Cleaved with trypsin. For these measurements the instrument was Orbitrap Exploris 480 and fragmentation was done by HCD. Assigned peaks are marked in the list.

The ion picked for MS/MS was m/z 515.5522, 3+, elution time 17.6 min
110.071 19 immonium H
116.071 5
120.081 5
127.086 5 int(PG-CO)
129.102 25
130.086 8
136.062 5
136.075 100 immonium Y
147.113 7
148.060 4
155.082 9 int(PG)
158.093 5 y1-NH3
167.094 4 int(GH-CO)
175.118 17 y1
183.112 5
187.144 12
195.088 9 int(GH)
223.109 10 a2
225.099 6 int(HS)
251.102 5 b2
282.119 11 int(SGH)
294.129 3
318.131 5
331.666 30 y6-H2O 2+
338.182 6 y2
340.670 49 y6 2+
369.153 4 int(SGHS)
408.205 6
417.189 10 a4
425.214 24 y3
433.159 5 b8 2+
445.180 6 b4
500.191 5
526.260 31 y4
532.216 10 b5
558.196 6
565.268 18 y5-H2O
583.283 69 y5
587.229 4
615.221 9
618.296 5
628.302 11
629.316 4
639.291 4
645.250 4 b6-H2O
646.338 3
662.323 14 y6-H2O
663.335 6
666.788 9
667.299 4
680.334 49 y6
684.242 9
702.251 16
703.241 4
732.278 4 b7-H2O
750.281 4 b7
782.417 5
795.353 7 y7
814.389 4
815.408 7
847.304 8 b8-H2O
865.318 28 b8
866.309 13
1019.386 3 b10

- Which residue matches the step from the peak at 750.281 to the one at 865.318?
  For a gap of 115.037, the match is aspartate (D), with residue mass 115.027.

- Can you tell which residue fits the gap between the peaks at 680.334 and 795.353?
  The residue matching the gap of 115.019 is aspartate (D), residue mass 115.027.

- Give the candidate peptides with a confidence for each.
  YSGHSMSDPGTSYR, probability 0.99

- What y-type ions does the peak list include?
  y1, y2, y3, y4, y5, y6 and y7.

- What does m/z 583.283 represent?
  Identity of m/z 583.283: y5 - the last 5 residues (GTSYR), charge 1+.

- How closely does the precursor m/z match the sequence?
  Theoretical m/z 515.5527; mass error -0.9 ppm.

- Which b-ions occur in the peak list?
  b2, b4, b5, b7, b8 and b10.